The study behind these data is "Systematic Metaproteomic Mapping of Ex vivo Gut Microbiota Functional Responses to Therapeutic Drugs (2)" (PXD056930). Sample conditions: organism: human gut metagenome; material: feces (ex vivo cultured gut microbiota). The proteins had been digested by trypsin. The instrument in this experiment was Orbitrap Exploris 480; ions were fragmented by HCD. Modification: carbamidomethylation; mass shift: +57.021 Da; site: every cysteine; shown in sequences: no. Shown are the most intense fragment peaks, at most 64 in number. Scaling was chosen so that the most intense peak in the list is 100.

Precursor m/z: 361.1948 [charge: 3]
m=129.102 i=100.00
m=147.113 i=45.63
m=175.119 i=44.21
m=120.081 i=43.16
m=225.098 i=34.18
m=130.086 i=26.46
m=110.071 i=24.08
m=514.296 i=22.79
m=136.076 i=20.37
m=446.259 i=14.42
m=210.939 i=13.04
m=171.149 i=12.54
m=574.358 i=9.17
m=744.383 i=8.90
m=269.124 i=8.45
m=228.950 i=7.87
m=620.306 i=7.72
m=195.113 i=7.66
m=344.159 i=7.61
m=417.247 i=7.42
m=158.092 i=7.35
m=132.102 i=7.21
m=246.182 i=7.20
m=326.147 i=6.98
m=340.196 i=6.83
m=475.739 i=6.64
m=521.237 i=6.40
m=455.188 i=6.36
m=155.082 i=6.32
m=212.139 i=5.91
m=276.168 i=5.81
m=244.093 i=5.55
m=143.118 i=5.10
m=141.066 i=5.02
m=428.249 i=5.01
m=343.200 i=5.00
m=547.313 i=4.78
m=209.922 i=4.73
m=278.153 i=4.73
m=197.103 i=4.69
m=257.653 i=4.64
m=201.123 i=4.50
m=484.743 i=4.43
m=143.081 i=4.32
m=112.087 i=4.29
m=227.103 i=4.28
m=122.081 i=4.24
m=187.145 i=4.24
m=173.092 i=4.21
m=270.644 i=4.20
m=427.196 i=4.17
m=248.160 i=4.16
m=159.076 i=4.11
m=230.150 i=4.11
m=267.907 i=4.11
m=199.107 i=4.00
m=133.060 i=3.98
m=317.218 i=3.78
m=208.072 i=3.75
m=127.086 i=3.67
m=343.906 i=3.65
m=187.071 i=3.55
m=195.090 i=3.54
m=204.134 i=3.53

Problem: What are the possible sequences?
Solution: ISHTEPGNVK 0.99

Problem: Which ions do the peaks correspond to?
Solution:
y_1-H2O	129.102
y_1	147.113
y_1-NH3	130.086
Imm-H	110.071
y_5	514.296
y_7	744.383
internal-PGN	269.124
y_4	417.247
y_2	246.182
internal-SHT	326.147
y_9-H2O^2+	475.739
internal-SHTE	455.188
y_3-NH3	343.200
y_5^2+	257.653
b_2	201.123
y_9^2+	484.743

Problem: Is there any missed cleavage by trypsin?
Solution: No.

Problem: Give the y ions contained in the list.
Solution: y1, y2, y4, y5, y7 and y9.

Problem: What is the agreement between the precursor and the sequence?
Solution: The calculated value is m/z 361.1927, and the resulting error is +5.7 ppm.

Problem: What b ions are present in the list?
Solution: b2.